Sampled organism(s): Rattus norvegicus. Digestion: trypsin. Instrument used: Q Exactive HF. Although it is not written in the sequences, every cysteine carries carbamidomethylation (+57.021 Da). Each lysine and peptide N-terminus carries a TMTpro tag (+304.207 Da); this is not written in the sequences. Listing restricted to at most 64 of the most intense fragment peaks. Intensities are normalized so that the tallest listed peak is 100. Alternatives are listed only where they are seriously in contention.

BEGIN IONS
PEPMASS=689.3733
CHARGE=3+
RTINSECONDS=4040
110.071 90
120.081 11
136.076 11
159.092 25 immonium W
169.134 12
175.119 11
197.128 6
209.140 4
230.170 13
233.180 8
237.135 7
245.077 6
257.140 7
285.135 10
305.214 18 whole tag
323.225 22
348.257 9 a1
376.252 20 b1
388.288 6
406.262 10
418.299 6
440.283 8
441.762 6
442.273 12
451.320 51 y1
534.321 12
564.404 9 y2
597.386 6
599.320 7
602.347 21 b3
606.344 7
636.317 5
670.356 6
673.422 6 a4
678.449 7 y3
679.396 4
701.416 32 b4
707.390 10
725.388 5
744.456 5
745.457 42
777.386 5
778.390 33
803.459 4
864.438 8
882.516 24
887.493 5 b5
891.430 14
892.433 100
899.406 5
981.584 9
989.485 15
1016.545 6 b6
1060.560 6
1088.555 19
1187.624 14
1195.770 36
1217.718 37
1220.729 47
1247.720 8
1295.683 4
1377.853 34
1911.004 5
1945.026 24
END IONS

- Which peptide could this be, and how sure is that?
  * APEVWEDEQNLK (confident)

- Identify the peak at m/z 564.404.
  The ion y2 accounts for m/z 564.404: the last 2 residues (LK), charge 1+.